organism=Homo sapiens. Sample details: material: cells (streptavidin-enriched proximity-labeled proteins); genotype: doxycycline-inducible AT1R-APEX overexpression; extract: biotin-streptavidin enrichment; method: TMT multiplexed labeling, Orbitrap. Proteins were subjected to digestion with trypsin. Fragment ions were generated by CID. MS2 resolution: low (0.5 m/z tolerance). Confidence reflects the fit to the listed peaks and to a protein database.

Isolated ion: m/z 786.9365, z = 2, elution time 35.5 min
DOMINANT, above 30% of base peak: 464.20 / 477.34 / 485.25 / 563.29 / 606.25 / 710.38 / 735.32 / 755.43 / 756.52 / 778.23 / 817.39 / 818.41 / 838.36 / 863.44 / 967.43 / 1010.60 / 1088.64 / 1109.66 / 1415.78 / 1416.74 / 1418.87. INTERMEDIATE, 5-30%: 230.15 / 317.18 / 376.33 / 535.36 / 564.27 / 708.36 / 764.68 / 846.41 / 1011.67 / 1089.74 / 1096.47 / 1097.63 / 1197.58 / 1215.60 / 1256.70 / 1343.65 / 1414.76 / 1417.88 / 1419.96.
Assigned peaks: y1 at 376.33 | y2 at 477.34 | y3 at 606.25 | y4 at 735.32 | y5 at 863.44 | y6 at 1010.60 | y7 at 1109.66 | y8 at 1256.70 | b1 at 317.18 | b2 at 464.20 | b3 at 563.29 | b4 at 710.38 | b5 at 838.36 | b6 at 967.43 | b7 at 1096.47 | b8 at 1197.58 | y5-NH3 at 846.41 | a3 at 535.36 | prec-H2O++ at 778.23 | b3 isotope at 564.27 | y6 isotope at 1011.67 | b7 isotope at 1097.63
Call: (tmt)-SFVFQEETK(tmt) [secure, 99%]
Modified residues: a TMT 6/10/11-plex tag on the N-terminus and a TMT 6/10/11-plex tag on K9; Chemical formula: C67[13C]8H115N13[15N]2O21; Intensity explained: 55%; Bond coverage: 8 of 8; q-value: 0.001; Organism: Homo sapiens; Neutral mass: 1571.858 Da; Cleavage: one end was not made by the enzyme